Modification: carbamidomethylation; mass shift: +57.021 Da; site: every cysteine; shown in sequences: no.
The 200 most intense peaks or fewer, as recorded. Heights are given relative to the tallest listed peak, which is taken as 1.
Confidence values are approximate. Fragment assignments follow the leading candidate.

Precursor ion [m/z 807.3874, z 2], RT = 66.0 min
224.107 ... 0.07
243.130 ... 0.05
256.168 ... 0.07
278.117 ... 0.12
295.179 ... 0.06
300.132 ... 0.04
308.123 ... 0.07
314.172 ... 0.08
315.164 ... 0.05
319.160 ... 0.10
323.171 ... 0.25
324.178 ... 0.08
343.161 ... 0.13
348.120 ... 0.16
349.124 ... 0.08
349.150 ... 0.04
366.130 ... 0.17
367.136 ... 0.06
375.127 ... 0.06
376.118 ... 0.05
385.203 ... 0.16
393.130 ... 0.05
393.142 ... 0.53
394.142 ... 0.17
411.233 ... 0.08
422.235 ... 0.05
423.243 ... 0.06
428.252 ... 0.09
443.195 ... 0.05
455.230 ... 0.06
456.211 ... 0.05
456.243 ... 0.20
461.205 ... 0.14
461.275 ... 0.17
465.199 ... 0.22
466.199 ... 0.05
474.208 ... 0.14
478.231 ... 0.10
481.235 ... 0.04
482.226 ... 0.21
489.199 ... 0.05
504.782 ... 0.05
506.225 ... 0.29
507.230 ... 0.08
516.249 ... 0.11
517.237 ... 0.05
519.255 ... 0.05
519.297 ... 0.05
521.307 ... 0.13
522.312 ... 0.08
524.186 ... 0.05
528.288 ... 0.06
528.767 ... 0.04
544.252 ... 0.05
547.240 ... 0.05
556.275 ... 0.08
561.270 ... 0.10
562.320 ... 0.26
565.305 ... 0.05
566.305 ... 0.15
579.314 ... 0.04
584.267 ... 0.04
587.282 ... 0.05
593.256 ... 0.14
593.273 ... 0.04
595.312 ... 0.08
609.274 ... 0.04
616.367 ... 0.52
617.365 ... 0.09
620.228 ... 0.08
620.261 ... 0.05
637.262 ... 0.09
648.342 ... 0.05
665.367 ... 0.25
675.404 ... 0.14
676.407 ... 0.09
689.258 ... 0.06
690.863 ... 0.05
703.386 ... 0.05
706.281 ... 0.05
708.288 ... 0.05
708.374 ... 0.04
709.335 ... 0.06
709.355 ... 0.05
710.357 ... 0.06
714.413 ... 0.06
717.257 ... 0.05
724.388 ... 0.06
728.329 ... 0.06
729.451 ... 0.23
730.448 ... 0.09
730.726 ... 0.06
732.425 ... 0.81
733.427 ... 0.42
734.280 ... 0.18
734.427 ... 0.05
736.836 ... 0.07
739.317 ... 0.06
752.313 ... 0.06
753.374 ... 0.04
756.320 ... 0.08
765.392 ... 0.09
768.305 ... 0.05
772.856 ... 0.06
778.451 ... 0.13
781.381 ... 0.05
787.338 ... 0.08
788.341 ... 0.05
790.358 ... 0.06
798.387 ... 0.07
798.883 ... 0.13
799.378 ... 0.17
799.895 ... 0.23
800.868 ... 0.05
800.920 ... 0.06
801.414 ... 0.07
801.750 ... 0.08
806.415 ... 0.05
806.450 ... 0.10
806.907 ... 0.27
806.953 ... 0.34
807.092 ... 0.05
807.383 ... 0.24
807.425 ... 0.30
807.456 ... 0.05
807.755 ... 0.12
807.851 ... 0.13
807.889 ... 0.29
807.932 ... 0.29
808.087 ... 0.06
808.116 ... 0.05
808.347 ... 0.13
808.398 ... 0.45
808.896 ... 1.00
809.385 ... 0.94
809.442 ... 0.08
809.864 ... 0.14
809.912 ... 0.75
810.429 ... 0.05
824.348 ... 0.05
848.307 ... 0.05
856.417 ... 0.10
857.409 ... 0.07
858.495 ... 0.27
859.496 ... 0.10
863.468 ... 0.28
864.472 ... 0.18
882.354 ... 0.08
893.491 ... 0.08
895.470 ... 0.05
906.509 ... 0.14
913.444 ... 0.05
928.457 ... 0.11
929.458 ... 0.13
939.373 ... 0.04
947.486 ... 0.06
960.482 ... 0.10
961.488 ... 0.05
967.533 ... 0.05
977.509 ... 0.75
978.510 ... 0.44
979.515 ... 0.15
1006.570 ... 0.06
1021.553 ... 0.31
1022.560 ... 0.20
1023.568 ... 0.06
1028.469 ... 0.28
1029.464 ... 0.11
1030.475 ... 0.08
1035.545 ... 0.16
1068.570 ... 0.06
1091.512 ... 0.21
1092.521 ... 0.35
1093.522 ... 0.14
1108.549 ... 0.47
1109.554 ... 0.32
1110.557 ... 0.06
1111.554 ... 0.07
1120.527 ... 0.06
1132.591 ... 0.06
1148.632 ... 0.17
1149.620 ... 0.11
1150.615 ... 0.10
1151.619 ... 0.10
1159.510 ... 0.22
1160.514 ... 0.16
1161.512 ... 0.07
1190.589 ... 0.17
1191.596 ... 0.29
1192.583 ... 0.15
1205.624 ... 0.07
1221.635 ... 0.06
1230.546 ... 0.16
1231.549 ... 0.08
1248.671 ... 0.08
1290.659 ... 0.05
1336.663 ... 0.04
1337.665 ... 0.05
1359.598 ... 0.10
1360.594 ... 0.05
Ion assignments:
319.160: y3 +GDK
482.226: y4 +Y
595.312: y5 +L
709.355: y6 +N
856.417: y7 +F
913.444: y8 +G
256.168: b3 +AAL
385.203: b4 +E
456.243: b5 +A
587.282: b6 +M
465.199: y4-17
428.252: a5
798.387: precursor-18(2+)
798.883: precursor-17(2+)
807.383: precursor(2+)
466.199: y4-17 isotope
799.378: precursor-17(2+) isotope
Candidate peptides:
#1 AALEAMNGFNLYGDK | 90%
Mods: none; Molecular formula: C71H108N18O23S; Matched intensity: 8%; Cleavages seen: 10 of 14; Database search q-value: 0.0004; Precursor neutral mass: 1612.760 Da

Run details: The sample analysed here came from Adineta vaga. The sample: material: whole animal soluble protein extract. Digestion: trypsin. Spectra were acquired on timsTOF Pro.